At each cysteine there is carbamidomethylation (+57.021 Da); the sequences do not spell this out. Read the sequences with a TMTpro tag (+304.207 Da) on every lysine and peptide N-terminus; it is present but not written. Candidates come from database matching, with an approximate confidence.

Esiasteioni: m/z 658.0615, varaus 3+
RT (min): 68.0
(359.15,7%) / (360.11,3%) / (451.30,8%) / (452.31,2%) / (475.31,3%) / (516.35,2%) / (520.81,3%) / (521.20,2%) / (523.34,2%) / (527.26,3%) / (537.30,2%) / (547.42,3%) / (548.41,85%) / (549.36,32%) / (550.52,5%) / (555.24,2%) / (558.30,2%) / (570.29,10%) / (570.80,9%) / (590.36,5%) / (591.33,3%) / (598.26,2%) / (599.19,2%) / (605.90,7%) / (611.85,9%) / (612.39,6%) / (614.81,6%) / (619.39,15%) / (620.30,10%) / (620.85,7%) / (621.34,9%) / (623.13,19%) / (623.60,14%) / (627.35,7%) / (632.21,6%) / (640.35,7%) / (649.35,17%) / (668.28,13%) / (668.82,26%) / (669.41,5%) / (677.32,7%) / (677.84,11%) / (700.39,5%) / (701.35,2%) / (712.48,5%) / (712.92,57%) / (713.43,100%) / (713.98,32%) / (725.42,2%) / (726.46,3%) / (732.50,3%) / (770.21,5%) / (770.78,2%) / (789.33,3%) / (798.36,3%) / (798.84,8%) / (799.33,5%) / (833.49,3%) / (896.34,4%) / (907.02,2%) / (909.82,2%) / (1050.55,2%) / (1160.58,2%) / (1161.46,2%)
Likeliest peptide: AVPQPADGVTLAPK
Confidence: 99%
Formula: C77[13C]14H152N18[15N]4O25 | Precursor mass error: -1.2 ppm | Matched intensity: 42% | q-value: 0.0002 | Source protein: Methionyl-tRNA formyltransferase (fmt, A0A291Q3C6) | Location: 191-204 | Organism: Streptomyces formicae | Order not shown by the fragments: P3-Q4, P5-G8
Annotated peaks:
- y(1), 451.30
- y(2), 548.41
- y(3), 619.39
- y(4), 732.50
- y(5), 833.49
- y(13)^2, 798.84
- b(2), 475.31
- b(4), 700.39
- b(8)^2, 520.81
- b(9)^2, 570.29
- b(10)^2, 620.85
- b(11)^2, 677.84
- b(12)^2, 712.92
- b(10)-H2O^2, 611.85
- b(11)-H2O^2, 668.28
- y(1) 13C, 452.31
- y(2) 13C, 549.36
- b(4) 13C, 701.35

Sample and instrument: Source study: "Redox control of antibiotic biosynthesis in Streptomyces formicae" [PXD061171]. Organism of origin: Streptomyces formicae. Recorded for this sample: material: whole-cell biomass; medium: SFM agar; time: 5 days growth. Peptides were produced with trypsin as the protease. Data were collected with CID fragmentation on Orbitrap Eclipse. Fragment tolerance: 0.5 m/z.